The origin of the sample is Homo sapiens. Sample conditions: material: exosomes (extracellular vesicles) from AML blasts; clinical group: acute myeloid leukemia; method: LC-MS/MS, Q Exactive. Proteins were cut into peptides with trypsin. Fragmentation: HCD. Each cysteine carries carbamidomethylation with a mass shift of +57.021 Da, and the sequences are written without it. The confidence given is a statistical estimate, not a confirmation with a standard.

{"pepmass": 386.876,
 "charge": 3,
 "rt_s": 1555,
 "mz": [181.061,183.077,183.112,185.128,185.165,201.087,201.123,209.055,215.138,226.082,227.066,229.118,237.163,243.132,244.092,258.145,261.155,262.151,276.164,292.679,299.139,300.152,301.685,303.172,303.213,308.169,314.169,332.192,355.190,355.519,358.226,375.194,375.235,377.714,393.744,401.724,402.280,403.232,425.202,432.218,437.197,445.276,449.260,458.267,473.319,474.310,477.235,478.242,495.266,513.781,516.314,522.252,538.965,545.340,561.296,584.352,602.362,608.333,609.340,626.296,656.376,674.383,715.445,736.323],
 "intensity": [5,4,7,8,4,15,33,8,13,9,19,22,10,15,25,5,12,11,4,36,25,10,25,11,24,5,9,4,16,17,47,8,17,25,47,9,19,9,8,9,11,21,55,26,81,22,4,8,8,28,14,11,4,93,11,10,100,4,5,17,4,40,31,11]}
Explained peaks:
183.077  int. EA-H2O
185.128  int. AL
201.087  int. EA
215.138  int. LE-CO
226.082  b2-H2O
227.066  b2-NH3
237.163  y4²⁺
243.132  int. LE
244.092  b2
292.679  y5-H2O²⁺
300.152  int. EAV
301.685  y5²⁺
303.213  y2
314.169  int. EAL
358.226  y6²⁺
393.744  y7²⁺
402.280  y3
449.260  y8-H2O²⁺
458.267  y8²⁺
473.319  y4
513.781  y9-NH3²⁺
584.352  y5-H2O
602.362  y5
715.445  y6
Proposed sequence: DQEALEAVKR (99%)
Mods: none | Chemical formula: C48H83N15O18 | Monoisotopic mass: 1157.6041 Da | Explained intensity: 54% | Bonds covered: 7 of 9 | Source protein: Structural maintenance of chromosomes protein 2 (SMC2, O95347) | Residues: 447-456 | Protein's organism: Homo sapiens | Measured neutral mass: 1157.606 Da | Stretches of unproven order: D1-Q2, K9-R10